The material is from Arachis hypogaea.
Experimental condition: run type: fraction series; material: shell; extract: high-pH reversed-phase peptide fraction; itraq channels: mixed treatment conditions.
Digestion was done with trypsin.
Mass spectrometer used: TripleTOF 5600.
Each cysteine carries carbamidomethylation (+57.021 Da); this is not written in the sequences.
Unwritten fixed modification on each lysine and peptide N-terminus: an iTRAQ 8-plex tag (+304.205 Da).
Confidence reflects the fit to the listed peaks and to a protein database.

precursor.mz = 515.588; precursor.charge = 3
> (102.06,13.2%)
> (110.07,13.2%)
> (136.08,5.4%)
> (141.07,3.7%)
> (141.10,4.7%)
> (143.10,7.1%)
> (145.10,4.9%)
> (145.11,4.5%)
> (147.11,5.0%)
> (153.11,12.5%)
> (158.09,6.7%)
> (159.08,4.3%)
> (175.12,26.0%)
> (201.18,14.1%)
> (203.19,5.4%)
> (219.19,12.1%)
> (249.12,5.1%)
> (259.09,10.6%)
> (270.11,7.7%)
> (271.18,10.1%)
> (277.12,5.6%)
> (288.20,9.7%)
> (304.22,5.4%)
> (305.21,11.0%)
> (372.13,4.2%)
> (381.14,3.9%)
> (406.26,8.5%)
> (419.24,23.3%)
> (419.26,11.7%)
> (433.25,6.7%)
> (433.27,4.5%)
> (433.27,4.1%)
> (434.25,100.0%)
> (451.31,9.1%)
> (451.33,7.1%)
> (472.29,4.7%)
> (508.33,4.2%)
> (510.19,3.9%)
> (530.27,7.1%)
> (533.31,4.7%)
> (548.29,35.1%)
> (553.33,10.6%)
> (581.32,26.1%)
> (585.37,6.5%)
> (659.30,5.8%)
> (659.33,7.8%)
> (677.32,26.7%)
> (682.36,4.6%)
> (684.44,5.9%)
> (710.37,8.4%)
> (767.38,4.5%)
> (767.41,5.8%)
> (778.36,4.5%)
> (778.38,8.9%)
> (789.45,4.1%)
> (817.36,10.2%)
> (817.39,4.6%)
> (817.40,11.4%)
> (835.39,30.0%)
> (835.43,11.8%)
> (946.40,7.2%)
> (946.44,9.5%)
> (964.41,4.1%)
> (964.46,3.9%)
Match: EFEGTEEMIR, 99%
Modified residues: only the fixed ones
Explained intensity: 61%
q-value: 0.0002
Observed mass: 1543.742 Da
Residues the ladder does not order: none
Ions assigned:
> (102.06,13.2%) imm. E
> (110.07,13.2%) n/a
> (136.08,5.4%) n/a
> (141.07,3.7%) n/a
> (141.10,4.7%) n/a
> (143.10,7.1%) n/a
> (145.10,4.9%) n/a
> (145.11,4.5%) n/a
> (147.11,5.0%) n/a
> (153.11,12.5%) n/a
> (158.09,6.7%) y1-NH3
> (159.08,4.3%) n/a
> (175.12,26.0%) y1
> (201.18,14.1%) n/a
> (203.19,5.4%) n/a
> (219.19,12.1%) n/a
> (249.12,5.1%) internal FE-CO
> (259.09,10.6%) internal EE
> (270.11,7.7%) n/a
> (271.18,10.1%) y2-NH3
> (277.12,5.6%) internal FE
> (288.20,9.7%) y2
> (304.22,5.4%) n/a
> (305.21,11.0%) whole tag
> (372.13,4.2%) n/a
> (381.14,3.9%) n/a
> (406.26,8.5%) a1
> (419.24,23.3%) y3
> (419.26,11.7%) n/a
> (433.25,6.7%) n/a
> (433.27,4.5%) n/a
> (433.27,4.1%) n/a
> (434.25,100.0%) b1
> (451.31,9.1%) n/a
> (451.33,7.1%) n/a
> (472.29,4.7%) n/a
> (508.33,4.2%) n/a
> (510.19,3.9%) n/a
> (530.27,7.1%) y4-H2O
> (533.31,4.7%) n/a
> (548.29,35.1%) y4
> (553.33,10.6%) a2
> (581.32,26.1%) b2
> (585.37,6.5%) n/a
> (659.30,5.8%) n/a
> (659.33,7.8%) y5-H2O
> (677.32,26.7%) y5
> (682.36,4.6%) a3
> (684.44,5.9%) n/a
> (710.37,8.4%) b3
> (767.38,4.5%) b4
> (767.41,5.8%) n/a
> (778.36,4.5%) n/a
> (778.38,8.9%) y6
> (789.45,4.1%) n/a
> (817.36,10.2%) n/a
> (817.39,4.6%) y7-H2O
> (817.40,11.4%) n/a
> (835.39,30.0%) y7
> (835.43,11.8%) n/a
> (946.40,7.2%) n/a
> (946.44,9.5%) y8-H2O
> (964.41,4.1%) n/a
> (964.46,3.9%) n/a